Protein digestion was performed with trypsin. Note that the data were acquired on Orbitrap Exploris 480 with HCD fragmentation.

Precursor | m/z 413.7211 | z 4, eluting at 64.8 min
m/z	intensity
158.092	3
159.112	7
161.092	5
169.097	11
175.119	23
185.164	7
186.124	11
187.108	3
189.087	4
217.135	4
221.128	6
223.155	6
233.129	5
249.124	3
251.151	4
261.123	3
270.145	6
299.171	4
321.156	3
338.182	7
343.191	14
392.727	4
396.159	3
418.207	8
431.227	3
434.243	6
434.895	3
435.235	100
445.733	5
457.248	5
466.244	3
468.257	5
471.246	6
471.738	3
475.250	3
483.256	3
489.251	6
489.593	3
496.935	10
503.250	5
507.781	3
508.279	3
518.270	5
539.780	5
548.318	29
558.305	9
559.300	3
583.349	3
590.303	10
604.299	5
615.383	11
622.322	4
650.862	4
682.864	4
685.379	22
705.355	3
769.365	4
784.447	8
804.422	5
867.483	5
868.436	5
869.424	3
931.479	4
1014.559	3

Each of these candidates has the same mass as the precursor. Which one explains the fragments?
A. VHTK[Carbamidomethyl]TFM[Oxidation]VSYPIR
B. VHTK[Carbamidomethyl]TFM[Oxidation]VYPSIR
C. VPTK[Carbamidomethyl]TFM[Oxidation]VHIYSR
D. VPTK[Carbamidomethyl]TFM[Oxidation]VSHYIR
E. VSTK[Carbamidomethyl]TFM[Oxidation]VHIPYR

E, i.e. VSTK[Carbamidomethyl]TFM[Oxidation]VHIPYR.

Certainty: 90%
Peak labels: y(1)-NH3 = 158.092, a(2) = 159.112, internal-ST-CO = 161.092, b(2)-H2O = 169.097, y(1) = 175.119, b(2) = 187.108, internal-ST = 189.087, internal-TF-CO = 221.128, internal-HI-CO = 223.155, internal-PY-CO = 233.129, internal-TF = 249.124, internal-HI = 251.151, internal-PY = 261.123, b(3)-H2O = 270.145, y(2)-NH3 = 321.156, y(2) = 338.182, y(5)^2 = 343.191, y(6)^2 = 392.727, internal-TFM[Oxidation] = 396.159, y(3)-NH3 = 418.207, y(7)-CH4SO^2 = 434.243, y(3) = 435.235, y(7)^2 = 466.244, internal-STK[Carbamidomethyl]T = 475.250, y(8)-CH4SO^2 = 507.781, y(8)-CH4SO^2 13C = 508.279, y(12)^3 = 518.270, y(8)^2 = 539.780, y(4) = 548.318, y(9)-CH4SO^2 = 558.305, y(9)^2 = 590.303, y(10)-CH4SO^2 = 650.862, y(10)^2 = 682.864, y(5) = 685.379, y(6) = 784.447, b(7)-CH4SO = 804.422, y(7)-CH4SO = 867.483, y(7) = 931.479, y(8)-CH4SO = 1014.559